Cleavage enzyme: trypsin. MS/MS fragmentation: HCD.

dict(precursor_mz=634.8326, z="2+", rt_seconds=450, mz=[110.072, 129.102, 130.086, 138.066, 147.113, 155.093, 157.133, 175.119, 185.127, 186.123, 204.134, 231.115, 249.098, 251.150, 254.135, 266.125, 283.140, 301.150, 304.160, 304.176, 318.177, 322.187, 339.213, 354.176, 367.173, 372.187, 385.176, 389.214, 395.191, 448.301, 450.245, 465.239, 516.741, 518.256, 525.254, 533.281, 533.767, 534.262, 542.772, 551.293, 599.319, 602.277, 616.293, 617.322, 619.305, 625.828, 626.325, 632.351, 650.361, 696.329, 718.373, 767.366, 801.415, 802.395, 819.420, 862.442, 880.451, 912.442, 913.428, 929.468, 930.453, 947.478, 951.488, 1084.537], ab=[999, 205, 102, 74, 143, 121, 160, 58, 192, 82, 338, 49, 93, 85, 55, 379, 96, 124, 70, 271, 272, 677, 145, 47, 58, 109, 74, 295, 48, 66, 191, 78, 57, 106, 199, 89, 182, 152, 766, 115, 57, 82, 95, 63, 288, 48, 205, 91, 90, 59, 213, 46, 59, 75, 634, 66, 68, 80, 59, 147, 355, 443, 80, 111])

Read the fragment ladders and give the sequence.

The precursor appears at m/z 634.8326 with charge 2+; its neutral mass is 1267.651 Da.

The y ladder begins at 19.018 (water plus a proton) and is read from the C-terminus:
y1 147.113: +128.095 = K
y2 204.134: +57.021 = G
y3 318.177: +114.043 = N
y4 389.214: +71.037 = A
y5 518.256: +129.042 = E
y6 619.305: +101.049 = T
y7 718.373: +99.068 = V
y8 819.420: +101.047 = T
y9 947.478: +128.058 = Q
y10 1084.537: +137.059 = H
What remains between the final y ion and the whole peptide (MH+)? 184.12 = a gap that may be A + L/I (this step gives no order)

b ladder (N-terminus first), start = proton (1.007):
b2 185.127: +184.120 = a gap that may be A + L/I (this step gives no order)
b3 322.187: +137.060 = H
b4 450.245: +128.058 = Q
b5 551.293: +101.048 = T
b6 650.361: +99.068 = V
b8 880.451: +230.090 = a gap that may be E + T, or M + V (this step gives no order)
b9 951.488: +71.037 = A
Delta mass, final b ion to full peptide (MH+ minus water): 299.16 = a gap that may be L/I + W (this step gives no order)

These steps get as far as <184.120>HQTVTEANGK, leaving the gaps open.

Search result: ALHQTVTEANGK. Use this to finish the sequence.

Gap 184.120 -> AL (184.121)
Its calculated mass is 1267.652 Da, and the precursor gives 1267.651.

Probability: 99%
Annotation:
- y1+, 147.113
- y2+, 204.134
- y3+, 318.177
- y4+, 389.214
- y5+, 518.256
- y6+, 619.305
- y7+, 718.373
- y8+, 819.420
- y9+, 947.478
- y10+, 1084.537
- y10++, 542.772
- y11++, 599.319
- b2+, 185.127
- b3+, 322.187
- b4+, 450.245
- b5+, 551.293
- b6+, 650.361
- b8+, 880.451
- b9+, 951.488
- y1-H2O+, 129.102
- y1-NH3+, 130.086
- y2-H2O+, 186.123
- y3-NH3+, 301.150
- y4-NH3+, 372.187
- y6-NH3+, 602.277
- y8-H2O+, 801.415
- y8-NH3+, 802.395
- y9-H2O+, 929.468
- y9-NH3+, 930.453
- y9-H2O++, 465.239
- y10-H2O++, 533.767
- b3-H2O+, 304.176
- b5-H2O+, 533.281
- b5-NH3+, 534.262
- b6-H2O+, 632.351
- b8-H2O+, 862.442
- a2+, 157.133
- prec-H2O++, 625.828
- prec-NH3++, 626.325
- internal LH, 251.150
- internal HQ, 266.125
- internal HQT, 367.173
- Imm-H, 110.072